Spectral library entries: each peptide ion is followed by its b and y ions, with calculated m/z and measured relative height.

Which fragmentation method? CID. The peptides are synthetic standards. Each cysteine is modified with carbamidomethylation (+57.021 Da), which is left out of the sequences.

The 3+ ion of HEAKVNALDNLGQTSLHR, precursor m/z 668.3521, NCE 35
> 213.135 2 (y(3)^2+),
> 267.109 18 (b(2)),
> 283.158 1 (b(5)^2+),
> 307.174 2 (y(5)^2+),
> 312.178 12 (y(2)),
> 338.146 4 (b(3)),
> 340.180 7 (b(6)^2+),
> 371.204 6 (y(6)^2+),
> 399.714 8 (y(7)^2+),
> 425.262 8 (y(3)),
> 432.240 3 (b(8)^2+),
> 456.257 11 (y(8)^2+),
> 466.241 7 (b(4)),
> 489.754 22 (b(9)^2+),
> 512.294 19 (y(4)),
> 513.278 23 (y(9)^2+),
> 546.775 9 (b(10)^2+),
> 565.309 3 (b(5)),
> 603.317 27 (b(11)^2+),
> 613.342 42 (y(5)),
> 627.333 14 (y(11)^2+),
> 631.828 8 (b(12)^2+),
> 662.852 12 (y(12)^2+),
> 679.352 7 (b(6)),
> 695.857 15 (b(13)^2+),
> 719.873 3 (y(13)^2+),
> 741.400 16 (y(6)),
> 746.381 7 (b(14)^2+),
> 750.389 4 (b(7)),
> 769.408 9 (y(14)^2+),
> 789.897 7 (b(15)^2+),
> 798.422 85 (y(7)),
> 833.455 15 (y(15)^2+),
> 846.439 8 (b(16)^2+),
> 863.473 8 (b(8)),
> 868.974 100 (y(16)^2+),
> 911.506 13 (y(8)),
> 914.969 31 (b(17)^2+),
> 933.495 27 (y(17)^2+),
> 978.500 10 (b(9)),
> 1025.549 13 (y(9)),
> 1092.543 3 (b(10)),
> 1140.576 11 (y(10)),
> 1205.627 4 (b(11)),
> 1253.660 1 (y(11)),
> 1262.649 2 (b(12)),
> 1438.740 1 (y(13)),
> 1491.755 1 (b(14))

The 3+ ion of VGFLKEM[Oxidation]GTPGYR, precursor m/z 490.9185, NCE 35
> 157.097 7 (b(2)),
> 175.119 4 (y(1)),
> 198.106 1 (y(3)^2+),
> 246.632 21 (y(4)^2+),
> 273.176 1 (b(5)^2+),
> 297.156 1 (y(5)^2+),
> 304.166 12 (b(3)),
> 325.666 1 (y(6)^2+),
> 338.182 2 (y(2)),
> 395.204 6 (y(3)),
> 399.184 2 (y(7)^2+),
> 411.215 5 (b(7)^2+),
> 417.250 12 (b(4)),
> 463.705 15 (y(8)^2+),
> 490.250 1 (b(9)^2+),
> 492.257 1 (y(4)),
> 527.753 9 (y(9)^2+),
> 538.776 1 (b(10)^2+),
> 545.345 4 (b(5)),
> 567.287 1 (b(11)^2+),
> 584.295 20 (y(10)^2+),
> 593.304 1 (y(5)),
> 648.818 38 (b(12)^2+),
> 650.326 10 (y(6)),
> 657.829 99 (y(11)^2+),
> 674.387 2 (b(6)),
> 686.340 100 (y(12)^2+),
> 797.361 1 (y(7)),
> 821.423 1 (b(7)),
> 878.444 1 (b(8)),
> 926.404 1 (y(8)),
> 979.492 7 (b(9)),
> 1054.499 1 (y(9))

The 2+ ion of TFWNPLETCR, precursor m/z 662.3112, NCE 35
> 249.123 12 (b(2)),
> 335.150 4 (y(2)),
> 388.192 3 (y(6)^2+),
> 435.203 15 (b(3)),
> 436.197 21 (y(3)),
> 445.213 3 (y(7)^2+),
> 538.253 64 (y(8)^2+),
> 549.246 31 (b(4)),
> 565.240 14 (y(4)),
> 611.787 3 (y(9)^2+),
> 646.298 4 (b(5)),
> 678.324 4 (y(5)),
> 759.382 6 (b(6)),
> 775.377 100 (y(6)),
> 888.425 9 (b(7)),
> 889.420 48 (y(7)),
> 989.473 2 (b(8)),
> 1075.499 50 (y(8)),
> 1149.503 2 (b(9)),
> 1222.567 1 (y(9))

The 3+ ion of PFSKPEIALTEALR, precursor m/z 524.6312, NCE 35
> 175.119 3 (y(1)),
> 245.128 11 (b(2)),
> 279.158 1 (b(5)^2+),
> 288.203 8 (y(2)),
> 295.169 10 (y(5)^2+),
> 332.160 3 (b(3)),
> 343.679 2 (b(6)^2+),
> 351.711 8 (y(6)^2+),
> 359.240 23 (y(3)),
> 387.229 3 (y(7)^2+),
> 400.221 24 (b(7)^2+),
> 435.740 32 (b(8)^2+),
> 443.771 3 (y(8)^2+),
> 460.255 6 (b(4)),
> 488.283 44 (y(4)),
> 492.282 39 (b(9)^2+),
> 508.293 4 (y(9)^2+),
> 542.805 5 (b(10)^2+),
> 556.819 10 (y(10)^2+),
> 557.308 10 (b(5)),
> 589.330 100 (y(5)),
> 607.327 6 (b(11)^2+),
> 620.867 2 (y(11)^2+),
> 642.845 16 (b(12)^2+),
> 664.383 65 (y(12)^2+),
> 686.351 11 (b(6)),
> 699.387 2 (b(13)^2+),
> 702.414 44 (y(6)),
> 737.917 47 (y(13)^2+),
> 773.452 23 (y(7)),
> 799.435 10 (b(7)),
> 870.472 21 (b(8)),
> 886.536 4 (y(8)),
> 983.556 8 (b(9)),
> 1015.578 1 (y(9)),
> 1084.604 1 (b(10)),
> 1112.631 7 (y(10)),
> 1240.726 1 (y(11)),
> 1284.683 1 (b(12))

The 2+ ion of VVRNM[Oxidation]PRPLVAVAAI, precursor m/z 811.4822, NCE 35
> 274.176 3 (y(3)),
> 355.245 33 (b(3)),
> 373.245 4 (y(4)),
> 435.242 2 (b(7)^2+),
> 444.282 3 (y(5)),
> 455.298 3 (y(9)^2+),
> 469.288 25 (b(4)),
> 540.311 7 (b(9)^2+),
> 543.350 8 (y(6)),
> 577.342 7 (y(11)^2+),
> 589.845 9 (b(10)^2+),
> 625.364 25 (b(11)^2+),
> 634.363 41 (y(12)^2+),
> 656.434 41 (y(7)),
> 674.898 27 (b(12)^2+),
> 710.416 32 (b(13)^2+),
> 712.414 15 (y(13)^2+),
> 745.935 100 (b(14)^2+),
> 753.487 28 (y(8)),
> 761.948 37 (y(14)^2+),
> 869.477 20 (b(7)),
> 909.588 3 (y(9)),
> 966.530 1 (b(8)),
> 1006.641 65 (y(10)),
> 1153.676 15 (y(11)),
> 1178.683 1 (b(10)),
> 1249.720 1 (b(11)),
> 1267.719 33 (y(12)),
> 1348.788 1 (b(12)),
> 1419.825 1 (b(13))

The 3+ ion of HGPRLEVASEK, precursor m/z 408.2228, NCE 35
> 146.574 1 (b(3)^2+),
> 147.113 20 (y(1)),
> 182.097 1 (y(3)^2+),
> 195.088 22 (b(2)),
> 224.624 5 (b(4)^2+),
> 267.150 2 (y(5)^2+),
> 276.155 3 (y(2)),
> 281.166 2 (b(5)^2+),
> 292.140 1 (b(3)),
> 331.671 3 (y(6)^2+),
> 345.688 21 (b(6)^2+),
> 363.187 6 (y(3)),
> 395.222 22 (b(7)^2+),
> 430.741 54 (b(8)^2+),
> 434.225 7 (y(4)),
> 448.242 1 (b(4)),
> 474.257 62 (b(9)^2+),
> 514.790 74 (y(9)^2+),
> 533.293 12 (y(5)),
> 538.778 62 (b(10)^2+),
> 543.301 100 (y(10)^2+),
> 561.326 8 (b(5)),
> 662.336 3 (y(6)),
> 690.368 5 (b(6)),
> 775.420 2 (y(7)),
> 789.437 7 (b(7)),
> 860.474 9 (b(8)),
> 931.521 1 (y(8)),
> 947.506 3 (b(9))

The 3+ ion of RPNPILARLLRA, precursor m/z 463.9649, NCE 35
> 233.132 10 (b(4)^2+),
> 236.666 1 (y(4)^2+),
> 246.156 4 (y(2)),
> 254.161 11 (b(2)),
> 289.674 4 (b(5)^2+),
> 314.716 2 (y(5)^2+),
> 346.216 6 (b(6)^2+),
> 350.235 19 (y(6)^2+),
> 359.240 12 (y(3)),
> 368.204 35 (b(3)),
> 406.777 7 (y(7)^2+),
> 459.785 1 (b(8)^2+),
> 472.324 21 (y(4)),
> 511.845 11 (y(9)^2+),
> 516.327 7 (b(9)^2+),
> 568.867 9 (y(10)^2+),
> 572.869 18 (b(10)^2+),
> 578.341 17 (b(5)),
> 617.393 100 (y(11)^2+),
> 628.425 17 (y(5)),
> 650.920 8 (b(11)^2+),
> 691.425 7 (b(6)),
> 699.462 13 (y(6)),
> 762.462 6 (b(7)),
> 812.547 5 (y(7)),
> 1136.726 1 (y(10))

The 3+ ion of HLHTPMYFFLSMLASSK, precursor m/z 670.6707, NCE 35
> 234.145 2 (y(2)),
> 245.132 1 (b(4)^2+),
> 251.150 1 (b(2)),
> 253.153 1 (y(5)^2+),
> 321.177 6 (y(3)),
> 359.179 3 (b(6)^2+),
> 362.189 1 (y(7)^2+),
> 388.209 4 (b(3)),
> 392.214 9 (y(4)),
> 418.731 1 (y(8)^2+),
> 440.710 8 (b(7)^2+),
> 489.257 1 (b(4)),
> 492.265 21 (y(9)^2+),
> 505.298 16 (y(5)),
> 514.245 28 (b(8)^2+),
> 565.799 9 (y(10)^2+),
> 586.310 3 (b(5)),
> 587.779 63 (b(9)^2+),
> 636.339 47 (y(6)),
> 644.321 100 (b(10)^2+),
> 647.331 20 (y(11)^2+),
> 687.837 52 (b(11)^2+),
> 712.851 2 (y(12)^2+),
> 717.350 4 (b(6)),
> 723.371 73 (y(7)),
> 753.357 15 (b(12)^2+),
> 761.378 5 (y(13)^2+),
> 809.899 22 (b(13)^2+),
> 836.455 24 (y(8)),
> 845.418 26 (b(14)^2+),
> 880.413 13 (b(7)),
> 880.431 13 (y(15)^2+),
> 888.934 10 (b(15)^2+),
> 932.450 7 (b(16)^2+),
> 936.973 1 (y(16)^2+),
> 983.523 13 (y(9)),
> 1027.482 8 (b(8)),
> 1130.591 4 (y(10)),
> 1174.550 5 (b(9)),
> 1287.634 1 (b(10)),
> 1293.655 1 (y(11))

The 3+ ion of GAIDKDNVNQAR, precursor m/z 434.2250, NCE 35
> 129.066 5 (b(2)),
> 175.119 1 (y(1)),
> 187.611 1 (y(3)^2+),
> 242.150 8 (b(3)),
> 243.140 1 (b(5)^2+),
> 244.632 8 (y(4)^2+),
> 246.156 5 (y(2)),
> 294.167 3 (y(5)^2+),
> 300.653 1 (b(6)^2+),
> 351.188 1 (y(6)^2+),
> 357.177 5 (b(4)),
> 357.674 5 (b(7)^2+),
> 374.215 9 (y(3)),
> 472.749 9 (y(8)^2+),
> 485.272 1 (b(5)),
> 488.258 51 (y(4)),
> 528.259 4 (b(10)^2+),
> 530.263 66 (y(9)^2+),
> 563.778 1 (b(11)^2+),
> 586.805 100 (y(10)^2+),
> 587.326 92 (y(5)),
> 600.299 1 (b(6)),
> 622.323 1 (y(11)^2+),
> 701.369 1 (y(6)),
> 714.342 8 (b(7)),
> 813.410 4 (b(8)),
> 816.396 1 (y(7)),
> 927.453 1 (b(9)),
> 944.491 1 (y(8))

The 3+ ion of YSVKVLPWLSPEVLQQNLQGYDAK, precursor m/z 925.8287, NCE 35
> 277.134 6 (y(5)^2+),
> 289.171 2 (b(5)^2+),
> 333.177 20 (y(3)),
> 341.164 7 (y(6)^2+),
> 350.171 3 (b(3)),
> 394.239 2 (b(7)^2+),
> 478.266 7 (b(4)),
> 487.279 2 (b(8)^2+),
> 496.240 14 (y(4)),
> 543.821 5 (b(9)^2+),
> 553.262 49 (y(5)),
> 577.334 10 (b(5)),
> 582.786 6 (y(10)^2+),
> 587.337 8 (b(10)^2+),
> 639.328 6 (y(11)^2+),
> 681.320 24 (y(6)),
> 688.862 8 (y(12)^2+),
> 690.419 31 (b(6)),
> 700.385 9 (b(12)^2+),
> 749.919 27 (b(13)^2+),
> 753.383 8 (y(13)^2+),
> 787.471 20 (b(7)),
> 794.404 73 (y(7)),
> 801.910 69 (y(14)^2+),
> 806.461 26 (b(14)^2+),
> 845.426 34 (y(15)^2+),
> 870.490 27 (b(15)^2+),
> 908.447 77 (y(8)),
> 934.519 4 (b(16)^2+),
> 973.551 17 (b(8)),
> 991.541 36 (b(17)^2+),
> 995.007 13 (y(17)^2+),
> 1036.506 44 (y(9)),
> 1043.534 57 (y(18)^2+),
> 1048.083 27 (b(18)^2+),
> 1086.635 43 (b(9)),
> 1112.112 78 (b(19)^2+),
> 1140.623 34 (b(20)^2+),
> 1149.610 9 (y(20)^2+),
> 1164.564 35 (y(10)),
> 1173.667 48 (b(10)),
> 1213.658 18 (y(21)^2+),
> 1222.155 100 (b(21)^2+),
> 1263.192 14 (y(22)^2+),
> 1270.719 12 (b(11)),
> 1277.648 42 (y(11)),
> 1279.668 55 (b(22)^2+),
> 1306.708 14 (y(23)^2+),
> 1315.187 26 (b(23)^2+),
> 1376.717 8 (y(12)),
> 1399.762 12 (b(12)),
> 1498.830 8 (b(13)),
> 1602.812 5 (y(14)),
> 1611.915 6 (b(14)),
> 1689.844 3 (y(15)),
> 1739.973 1 (b(15)),
> 1989.008 1 (y(17))

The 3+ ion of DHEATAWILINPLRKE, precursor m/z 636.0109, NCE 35
> 227.090 2 (b(4)^2+),
> 253.093 20 (b(2)),
> 273.174 1 (y(4)^2+),
> 276.155 4 (y(2)),
> 313.132 2 (b(6)^2+),
> 321.700 5 (y(5)^2+),
> 378.722 5 (y(6)^2+),
> 382.136 9 (b(3)),
> 406.172 5 (b(7)^2+),
> 432.257 3 (y(3)),
> 435.264 7 (y(7)^2+),
> 453.173 2 (b(4)),
> 462.714 9 (b(8)^2+),
> 491.806 6 (y(8)^2+),
> 519.256 12 (b(9)^2+),
> 545.341 11 (y(4)),
> 548.348 12 (y(9)^2+),
> 554.221 6 (b(5)),
> 575.798 6 (b(10)^2+),
> 625.258 33 (b(6)),
> 641.388 2 (y(10)^2+),
> 642.393 34 (y(5)),
> 676.906 5 (y(11)^2+),
> 681.346 4 (b(12)^2+),
> 727.430 17 (y(12)^2+),
> 737.888 5 (b(13)^2+),
> 756.436 48 (y(6)),
> 762.948 61 (y(13)^2+),
> 811.337 20 (b(7)),
> 815.939 11 (b(14)^2+),
> 827.470 100 (y(14)^2+),
> 869.520 25 (y(7)),
> 879.986 50 (b(15)^2+),
> 924.421 26 (b(8)),
> 982.604 12 (y(8)),
> 1037.505 14 (b(9)),
> 1095.688 2 (y(9)),
> 1150.589 2 (b(10)),
> 1264.632 1 (b(11)),
> 1281.768 1 (y(10)),
> 1474.769 1 (b(13))

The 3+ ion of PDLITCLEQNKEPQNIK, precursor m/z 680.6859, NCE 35
> 213.087 9 (b(2)),
> 260.197 1 (y(2)),
> 300.179 1 (y(5)^2+),
> 326.171 17 (b(3)),
> 374.240 1 (y(3)),
> 428.748 1 (y(7)^2+),
> 439.255 7 (b(4)),
> 485.769 1 (y(8)^2+),
> 502.298 1 (y(4)),
> 540.303 4 (b(5)),
> 549.799 3 (y(9)^2+),
> 599.351 17 (y(5)),
> 614.320 5 (y(10)^2+),
> 656.832 1 (b(11)^2+),
> 670.862 4 (y(11)^2+),
> 700.333 1 (b(6)),
> 721.353 6 (b(12)^2+),
> 728.394 7 (y(6)),
> 750.877 19 (y(12)^2+),
> 769.880 1 (b(13)^2+),
> 801.401 100 (y(13)^2+),
> 813.417 2 (b(7)),
> 833.909 1 (b(14)^2+),
> 856.489 2 (y(7)),
> 857.943 54 (y(14)^2+),
> 890.930 2 (b(15)^2+),
> 914.485 62 (y(15)^2+),
> 942.460 3 (b(8)),
> 947.472 3 (b(16)^2+),
> 970.532 2 (y(8)),
> 971.999 33 (y(16)^2+),
> 1070.519 1 (b(9)),
> 1098.590 1 (y(9)),
> 1184.562 1 (b(10)),
> 1227.633 1 (y(10)),
> 1312.657 1 (b(11)),
> 1340.717 1 (y(11)),
> 1441.699 1 (b(12)),
> 1538.752 1 (b(13)),
> 1780.853 1 (b(15))

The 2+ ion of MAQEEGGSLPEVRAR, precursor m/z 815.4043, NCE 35
> 246.156 5 (y(2)),
> 331.143 7 (b(3)),
> 402.257 8 (y(3)),
> 420.756 2 (y(7)^2+),
> 460.186 12 (b(4)),
> 464.272 7 (y(8)^2+),
> 492.783 8 (y(9)^2+),
> 501.326 78 (y(4)),
> 521.294 1 (y(10)^2+),
> 585.815 100 (y(11)^2+),
> 589.229 12 (b(5)),
> 630.368 12 (y(5)),
> 646.250 8 (b(6)),
> 650.336 33 (y(12)^2+),
> 703.272 10 (b(7)),
> 714.365 24 (y(13)^2+),
> 727.421 63 (y(6)),
> 728.348 33 (b(14)^2+),
> 790.304 25 (b(8)),
> 840.505 19 (y(7)),
> 903.388 17 (b(9)),
> 927.537 11 (y(8)),
> 984.559 12 (y(9)),
> 1000.440 5 (b(10)),
> 1041.580 30 (y(10)),
> 1129.483 12 (b(11)),
> 1170.623 9 (y(11)),
> 1228.551 4 (b(12)),
> 1299.665 10 (y(12)),
> 1384.653 12 (b(13)),
> 1427.724 10 (y(13)),
> 1455.690 22 (b(14)),
> 1498.761 1 (y(14))

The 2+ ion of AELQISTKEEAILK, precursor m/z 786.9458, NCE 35
> 260.197 10 (y(2)),
> 314.171 8 (b(3)),
> 373.281 5 (y(3)),
> 436.248 1 (b(8)^2+),
> 442.230 13 (b(4)),
> 444.318 10 (y(4)),
> 466.277 1 (y(8)^2+),
> 509.793 2 (y(9)^2+),
> 555.314 13 (b(5)),
> 565.290 5 (b(10)^2+),
> 566.335 5 (y(10)^2+),
> 573.361 10 (y(5)),
> 600.809 16 (b(11)^2+),
> 630.364 13 (y(11)^2+),
> 642.346 4 (b(6)),
> 657.351 7 (b(12)^2+),
> 686.906 100 (y(12)^2+),
> 702.403 16 (y(6)),
> 713.893 4 (b(13)^2+),
> 743.393 11 (b(7)),
> 751.427 12 (y(13)^2+),
> 830.498 12 (y(7)),
> 871.488 3 (b(8)),
> 931.546 19 (y(8)),
> 1000.531 13 (b(9)),
> 1018.578 91 (y(9)),
> 1129.573 14 (b(10)),
> 1131.662 47 (y(10)),
> 1200.611 16 (b(11)),
> 1259.721 9 (y(11)),
> 1313.695 25 (b(12)),
> 1372.805 3 (y(12)),
> 1426.779 16 (b(13))